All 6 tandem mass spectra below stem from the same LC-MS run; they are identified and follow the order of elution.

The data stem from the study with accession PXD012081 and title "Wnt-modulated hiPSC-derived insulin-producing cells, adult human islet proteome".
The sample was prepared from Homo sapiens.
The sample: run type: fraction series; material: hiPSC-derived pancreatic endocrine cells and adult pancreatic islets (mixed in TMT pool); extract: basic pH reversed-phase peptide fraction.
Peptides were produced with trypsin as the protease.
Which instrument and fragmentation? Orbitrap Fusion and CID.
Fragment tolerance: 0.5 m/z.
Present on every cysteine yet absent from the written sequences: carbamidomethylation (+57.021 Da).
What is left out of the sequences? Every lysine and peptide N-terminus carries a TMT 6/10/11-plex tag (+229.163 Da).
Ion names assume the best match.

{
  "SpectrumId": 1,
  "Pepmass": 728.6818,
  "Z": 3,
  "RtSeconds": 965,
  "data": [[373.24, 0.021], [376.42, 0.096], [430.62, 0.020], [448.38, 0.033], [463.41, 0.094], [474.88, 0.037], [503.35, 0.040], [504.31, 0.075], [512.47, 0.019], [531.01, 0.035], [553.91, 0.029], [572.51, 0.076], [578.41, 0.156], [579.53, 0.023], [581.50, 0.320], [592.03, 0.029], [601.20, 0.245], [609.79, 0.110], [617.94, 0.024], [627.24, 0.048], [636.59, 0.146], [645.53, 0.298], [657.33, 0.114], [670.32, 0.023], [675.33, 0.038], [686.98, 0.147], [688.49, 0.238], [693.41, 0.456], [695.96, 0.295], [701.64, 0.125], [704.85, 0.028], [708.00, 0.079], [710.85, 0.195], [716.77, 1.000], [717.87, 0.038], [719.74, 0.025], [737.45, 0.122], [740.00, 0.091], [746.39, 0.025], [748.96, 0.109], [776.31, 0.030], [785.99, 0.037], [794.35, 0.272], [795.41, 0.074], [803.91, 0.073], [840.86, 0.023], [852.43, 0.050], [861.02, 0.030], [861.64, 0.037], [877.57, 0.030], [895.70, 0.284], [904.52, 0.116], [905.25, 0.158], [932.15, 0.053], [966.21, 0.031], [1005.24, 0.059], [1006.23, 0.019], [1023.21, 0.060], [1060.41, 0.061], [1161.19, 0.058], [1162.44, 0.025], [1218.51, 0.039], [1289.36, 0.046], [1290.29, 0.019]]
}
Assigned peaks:
mz,ion
376.42,y1
448.38,y6++
463.41,y2
504.31,b2
578.41,y3
579.53,y3 iso1
581.50,b8++
601.20,b3 or b9-H2O++
609.79,b9++
636.59,b10-H2O++
645.53,b10++
670.32,b4-H2O
686.98,b11-H2O++
688.49,b4
693.41,y4
695.96,b11++
737.45,b12-H2O++
740.00,y12-H2O++
746.39,b12++
748.96,y12++
794.35,y5
795.41,y5 iso1
803.91,b13++
861.64,b14++
877.57,y6-H2O
895.70,y6
904.52,a6
905.25,b15++
1060.41,b7
1218.51,b9
Peptide candidates:
#1 NCPSPM(ox)QTGATTDDSK, probability 99%
Precursor error: -0.2 ppm
Share of listed intensity explained: 62%
Protein: ELAV-like protein 4 (ELAVL4, P26378)
Protein's organism: Homo sapiens

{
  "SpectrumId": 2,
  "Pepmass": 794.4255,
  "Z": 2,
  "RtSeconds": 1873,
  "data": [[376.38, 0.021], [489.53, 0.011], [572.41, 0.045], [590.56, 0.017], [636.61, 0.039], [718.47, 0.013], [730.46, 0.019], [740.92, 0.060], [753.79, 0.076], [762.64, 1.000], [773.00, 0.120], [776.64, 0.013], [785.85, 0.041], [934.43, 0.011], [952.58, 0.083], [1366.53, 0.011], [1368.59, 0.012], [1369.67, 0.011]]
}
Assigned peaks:
mz,ion
376.38,y1
489.53,y2
572.41,y3-H2O
590.56,y3
952.58,y6
Peptide candidates:
#1 SM(ox)GDYAQTLK, probability 90%
Precursor error: -1.0 ppm
Share of listed intensity explained: 11%
Protein: Transmembrane protein 209 (TMEM209, Q96SK2)
Protein's organism: Homo sapiens

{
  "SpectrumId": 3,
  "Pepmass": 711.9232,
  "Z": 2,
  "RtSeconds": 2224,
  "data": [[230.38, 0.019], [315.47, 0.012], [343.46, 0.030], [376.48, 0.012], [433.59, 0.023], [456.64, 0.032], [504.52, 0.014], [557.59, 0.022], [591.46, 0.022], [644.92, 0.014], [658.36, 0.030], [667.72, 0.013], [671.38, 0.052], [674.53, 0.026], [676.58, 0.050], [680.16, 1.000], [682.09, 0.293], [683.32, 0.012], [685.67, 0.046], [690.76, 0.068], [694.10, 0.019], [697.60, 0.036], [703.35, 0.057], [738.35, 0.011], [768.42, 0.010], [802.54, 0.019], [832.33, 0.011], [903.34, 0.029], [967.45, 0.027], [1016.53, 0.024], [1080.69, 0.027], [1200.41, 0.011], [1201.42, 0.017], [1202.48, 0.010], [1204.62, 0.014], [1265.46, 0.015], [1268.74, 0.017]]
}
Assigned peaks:
mz,ion
343.46,b1
376.48,y1
433.59,y2
456.64,b2
504.52,y3
557.59,b3
591.46,y4
685.67,b4
703.35,parent-H2O++
1080.69,y8
Peptide candidates:
#1 LLTQM(ox)SAGK, probability 90%
Precursor error: +0.0 ppm
Share of listed intensity explained: 13%
Protein: Trafficking protein particle complex subunit 6B (TRAPPC6B, Q86SZ2)
Protein's organism: Homo sapiens

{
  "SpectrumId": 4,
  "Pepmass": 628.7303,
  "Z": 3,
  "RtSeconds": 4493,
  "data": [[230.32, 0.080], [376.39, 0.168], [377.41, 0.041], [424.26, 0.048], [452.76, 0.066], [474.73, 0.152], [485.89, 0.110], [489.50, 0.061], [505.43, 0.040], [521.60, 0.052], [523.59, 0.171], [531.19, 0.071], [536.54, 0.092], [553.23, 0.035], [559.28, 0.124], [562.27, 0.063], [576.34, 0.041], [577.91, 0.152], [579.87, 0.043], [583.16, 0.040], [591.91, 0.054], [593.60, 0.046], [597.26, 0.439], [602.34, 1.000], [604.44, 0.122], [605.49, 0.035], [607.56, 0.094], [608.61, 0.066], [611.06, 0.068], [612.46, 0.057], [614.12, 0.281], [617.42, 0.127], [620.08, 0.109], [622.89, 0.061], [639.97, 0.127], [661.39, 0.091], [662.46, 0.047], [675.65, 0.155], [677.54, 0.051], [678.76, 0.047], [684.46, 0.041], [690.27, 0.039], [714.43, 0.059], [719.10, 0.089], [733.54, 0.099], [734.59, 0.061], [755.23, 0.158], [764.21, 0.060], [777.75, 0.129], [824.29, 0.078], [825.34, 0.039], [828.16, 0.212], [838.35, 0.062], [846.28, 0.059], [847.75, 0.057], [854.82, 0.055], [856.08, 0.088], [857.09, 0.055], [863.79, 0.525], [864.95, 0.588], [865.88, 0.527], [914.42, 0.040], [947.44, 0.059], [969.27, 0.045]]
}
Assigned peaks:
mz,ion
376.39,y1
377.41,y1 iso1
562.27,b4
612.46,y6++
661.39,b5
662.46,b5 iso1
733.54,y2
734.59,y2 iso1
755.23,b10++
777.75,y10++
Peptide candidates:
#1 TSGSVYITLKK, probability 90%
Precursor error: -0.5 ppm
Share of listed intensity explained: 11%
Protein: Signal recognition particle 14 kDa protein (SRP14, P37108)
Protein's organism: Homo sapiens

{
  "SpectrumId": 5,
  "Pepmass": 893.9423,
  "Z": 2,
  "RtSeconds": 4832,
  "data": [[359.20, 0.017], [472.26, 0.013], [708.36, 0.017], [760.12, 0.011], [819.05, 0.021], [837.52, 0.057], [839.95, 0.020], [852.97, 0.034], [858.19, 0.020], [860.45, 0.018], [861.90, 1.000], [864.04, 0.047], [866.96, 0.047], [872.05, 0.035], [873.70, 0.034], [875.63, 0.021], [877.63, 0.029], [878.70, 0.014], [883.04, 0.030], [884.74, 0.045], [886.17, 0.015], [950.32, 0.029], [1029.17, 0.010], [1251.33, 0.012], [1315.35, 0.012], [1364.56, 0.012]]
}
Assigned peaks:
mz,ion
359.20,b1
472.26,b2
837.52,y7
950.32,b6
Peptide candidates:
#1 EISM(ox)EDEATTLFR, probability 90%
Precursor error: +2.4 ppm
Share of listed intensity explained: 7%
Protein: Ras GTPase-activating protein 1 (RASA1, P20936)
Protein's organism: Homo sapiens

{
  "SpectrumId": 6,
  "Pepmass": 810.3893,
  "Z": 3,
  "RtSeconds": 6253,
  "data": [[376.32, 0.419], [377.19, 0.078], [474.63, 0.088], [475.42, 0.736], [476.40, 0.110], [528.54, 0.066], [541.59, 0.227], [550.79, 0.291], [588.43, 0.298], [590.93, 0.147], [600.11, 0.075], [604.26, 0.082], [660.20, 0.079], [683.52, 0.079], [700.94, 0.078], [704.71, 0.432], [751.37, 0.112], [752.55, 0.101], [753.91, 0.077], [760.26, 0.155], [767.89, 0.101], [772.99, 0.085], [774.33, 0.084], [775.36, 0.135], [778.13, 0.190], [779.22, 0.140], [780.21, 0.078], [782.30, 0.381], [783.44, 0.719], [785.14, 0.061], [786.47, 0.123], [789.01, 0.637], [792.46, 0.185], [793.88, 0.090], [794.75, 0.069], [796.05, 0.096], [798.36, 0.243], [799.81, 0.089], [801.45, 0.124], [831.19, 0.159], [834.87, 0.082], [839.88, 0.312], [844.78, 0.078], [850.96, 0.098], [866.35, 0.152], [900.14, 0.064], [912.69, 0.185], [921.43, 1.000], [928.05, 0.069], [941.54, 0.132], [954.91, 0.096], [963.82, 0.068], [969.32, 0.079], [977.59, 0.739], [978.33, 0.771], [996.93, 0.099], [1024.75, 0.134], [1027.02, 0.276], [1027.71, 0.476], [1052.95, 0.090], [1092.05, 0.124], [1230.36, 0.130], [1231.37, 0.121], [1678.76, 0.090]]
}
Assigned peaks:
mz,ion
376.32,y1
377.19,y1 iso1
475.42,y2
476.40,y2 iso1
588.43,y3
700.94,b10++
751.37,y4
760.26,b5-H2O
782.30,b11++
839.88,b12++
866.35,y5
912.69,y13++ or b13-H2O++
921.43,b13++
941.54,b6
978.33,b14++
1027.71,b15++
1678.76,b12
Peptide candidates:
#1 VYNDGYDDDNYDYIVK, probability 99%
Precursor error: -0.6 ppm
Share of listed intensity explained: 42%
Protein: Dual specificity tyrosine-phosphorylation-regulated kinase 1A (DYRK1A, Q13627)
Protein's organism: Homo sapiens